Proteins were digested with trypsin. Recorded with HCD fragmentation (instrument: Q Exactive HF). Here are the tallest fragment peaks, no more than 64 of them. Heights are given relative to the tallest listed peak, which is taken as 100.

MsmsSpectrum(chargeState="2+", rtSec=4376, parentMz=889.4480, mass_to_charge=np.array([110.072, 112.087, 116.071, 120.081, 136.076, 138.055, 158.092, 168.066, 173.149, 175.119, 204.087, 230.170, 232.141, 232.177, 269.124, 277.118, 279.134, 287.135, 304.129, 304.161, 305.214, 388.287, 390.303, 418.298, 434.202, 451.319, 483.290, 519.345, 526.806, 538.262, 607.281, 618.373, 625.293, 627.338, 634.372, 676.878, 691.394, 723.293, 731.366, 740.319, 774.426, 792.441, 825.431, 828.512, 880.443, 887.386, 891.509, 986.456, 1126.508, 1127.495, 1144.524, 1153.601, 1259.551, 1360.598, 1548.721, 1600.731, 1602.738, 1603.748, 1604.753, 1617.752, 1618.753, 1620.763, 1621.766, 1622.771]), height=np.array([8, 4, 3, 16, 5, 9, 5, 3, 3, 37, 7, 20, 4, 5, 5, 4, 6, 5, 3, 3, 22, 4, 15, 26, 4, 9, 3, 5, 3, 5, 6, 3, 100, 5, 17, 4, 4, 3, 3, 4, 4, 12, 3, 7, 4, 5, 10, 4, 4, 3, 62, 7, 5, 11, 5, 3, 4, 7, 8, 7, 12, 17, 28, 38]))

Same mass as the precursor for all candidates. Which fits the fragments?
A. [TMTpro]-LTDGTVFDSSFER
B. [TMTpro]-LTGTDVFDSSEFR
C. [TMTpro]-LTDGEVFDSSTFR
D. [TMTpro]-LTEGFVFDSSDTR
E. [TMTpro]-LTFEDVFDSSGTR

Answer: A
Counting the matched b and y ions gives 17 for A, 13 for B, 8 for C, 5 for D and 5 for E.

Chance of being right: 99%
Fragment matches:
175.119 y1
304.161 y2
538.262 y4
625.293 y5
740.319 y6
887.386 y7
986.456 y8
1144.524 y10
1259.551 y11
1360.598 y12
418.298 b1
519.345 b2
634.372 b3
691.394 b4
792.441 b5
891.509 b6
1153.601 b8
158.092 y1-NH3
287.135 y2-NH3
434.202 y3-NH3
607.281 y5-H2O
723.293 y6-NH3
1126.508 y10-H2O
1127.495 y10-NH3
774.426 b5-H2O
390.303 a1
880.443 p-H2O++
277.118 internal FE
112.087 imm R-NH3
120.081 imm F
305.214 cleaved tag